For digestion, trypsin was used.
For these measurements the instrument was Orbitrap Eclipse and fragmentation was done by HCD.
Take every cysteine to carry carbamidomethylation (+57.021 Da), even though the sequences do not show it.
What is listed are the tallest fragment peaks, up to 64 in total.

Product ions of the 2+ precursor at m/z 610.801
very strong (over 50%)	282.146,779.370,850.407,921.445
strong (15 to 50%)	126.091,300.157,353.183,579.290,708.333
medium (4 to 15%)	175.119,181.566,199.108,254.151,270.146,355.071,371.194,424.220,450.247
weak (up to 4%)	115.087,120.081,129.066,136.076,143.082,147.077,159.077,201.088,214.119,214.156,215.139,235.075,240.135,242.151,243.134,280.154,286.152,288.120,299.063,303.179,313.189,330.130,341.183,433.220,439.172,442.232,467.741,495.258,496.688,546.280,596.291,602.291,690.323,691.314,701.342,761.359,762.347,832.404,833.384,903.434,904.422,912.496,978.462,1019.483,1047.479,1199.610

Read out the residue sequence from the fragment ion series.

The neutral mass is 1219.587 Da for the 2+ precursor at m/z 610.801.

y series, read from the C-terminus, starting from water plus a proton (19.018):
y1 175.119: +156.101 = R
y2 303.179: +128.060 = Q
y3 450.247: +147.068 = F
y4 579.290: +129.043 = E
y5 708.333: +129.043 = E
y6 779.370: +71.037 = A
y7 850.407: +71.037 = A
y8 921.445: +71.038 = A
The gap from the last y ion to the whole peptide (MH+) is 299.15, which corresponds to a gap (could be L/I + W, in either order)

For the b series, read from the N-terminus and start from a proton (1.007):
b2 300.157: +299.150 = a gap (could be L/I + W, in either order)
b3 371.194: +71.037 = A
b4 442.232: +71.038 = A

Reading, N- to C-terminus: <gap 299.150>AAAEEFQR (unresolved stretches are given as masses).

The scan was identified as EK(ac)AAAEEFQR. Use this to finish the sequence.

299.150: EK(ac), 299.148 by calculation
Total: 1219.583 Da calculated, 1219.587 Da from the precursor.

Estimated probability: 99%
Fragment ions: y8 at 921.445, y7 at 850.407, b2-H2O at 282.146, y6 at 779.370, b3-H2O at 353.183, immonium K(ac)-NH3 at 126.091, y5 at 708.333, b2 at 300.157, y4 at 579.290, b4-H2O at 424.220, y1 at 175.119, y3 at 450.247, b3 at 371.194, y2-NH3 at 286.152, b5-H2O at 495.258, y2 at 303.179, y8-NH3 at 904.422, y3-NH3 at 433.220, int K(ac)A-CO at 214.156, int K(ac)A at 242.151, y5-H2O at 690.323, b4 at 442.232, prec-NH3++ at 602.291, y6-NH3 at 762.347, int K(ac)AA at 313.189, y7-NH3 at 833.384, y8-H2O at 903.434, y7-H2O at 832.404, y6-H2O at 761.359, int AE at 201.088, y9++ at 546.280, int AAA at 214.119, int AEE at 330.130, y5-NH3 at 691.314, int AA-CO at 115.087, immonium F at 120.081, int AA at 143.082